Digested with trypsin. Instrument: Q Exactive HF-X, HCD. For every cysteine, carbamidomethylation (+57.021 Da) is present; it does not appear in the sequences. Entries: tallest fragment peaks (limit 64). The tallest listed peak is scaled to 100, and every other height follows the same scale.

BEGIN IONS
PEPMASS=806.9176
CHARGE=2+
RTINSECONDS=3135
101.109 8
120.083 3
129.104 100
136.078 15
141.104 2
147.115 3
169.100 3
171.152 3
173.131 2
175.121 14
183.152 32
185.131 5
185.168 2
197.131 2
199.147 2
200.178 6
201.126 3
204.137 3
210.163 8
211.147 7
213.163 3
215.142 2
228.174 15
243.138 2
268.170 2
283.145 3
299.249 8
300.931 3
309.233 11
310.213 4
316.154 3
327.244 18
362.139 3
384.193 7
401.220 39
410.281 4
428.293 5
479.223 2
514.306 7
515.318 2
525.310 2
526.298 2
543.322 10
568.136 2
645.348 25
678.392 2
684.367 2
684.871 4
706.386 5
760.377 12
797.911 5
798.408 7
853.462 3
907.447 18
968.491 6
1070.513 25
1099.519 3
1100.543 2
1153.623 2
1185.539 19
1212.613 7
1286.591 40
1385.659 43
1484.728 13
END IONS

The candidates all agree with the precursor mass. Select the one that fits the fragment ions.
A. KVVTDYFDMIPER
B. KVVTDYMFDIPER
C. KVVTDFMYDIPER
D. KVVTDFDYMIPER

A
b and y ions matched: 20 for A, 16 for B, 14 for C and 16 for D.

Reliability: firm
Assigned peaks: 101.109 [a1] | 120.083 [F immonium] | 136.078 [Y immonium] | 171.152 [VV-CO internal] | 173.131 [VT-CO internal] | 175.121 [y1] | 199.147 [VV internal] | 200.178 [a2] | 201.126 [VT internal] | 210.163 [b2-H2O] | 211.147 [b2-NH3] | 228.174 [b2] | 299.249 [a3] | 309.233 [b3-H2O] | 310.213 [b3-NH3] | 316.154 [VTD internal] | 327.244 [b3] | 384.193 [y3-NH3] | 401.220 [y3] | 410.281 [b4-H2O] | 428.293 [b4] | 479.223 [VTDY internal] | 514.306 [y4] | 525.310 [b5-H2O] | 526.298 [b5-NH3] | 543.322 [b5] | 645.348 [y5] | 678.392 [a6] | 706.386 [b6] | 760.377 [y6] | 797.911 [parent-H2O++] | 798.408 [parent-NH3++] | 853.462 [b7] | 907.447 [y7] | 968.491 [b8] | 1070.513 [y8] | 1099.519 [b9] | 1185.539 [y9] | 1212.613 [b10] | 1286.591 [y10] | 1385.659 [y11] | 1484.728 [y12]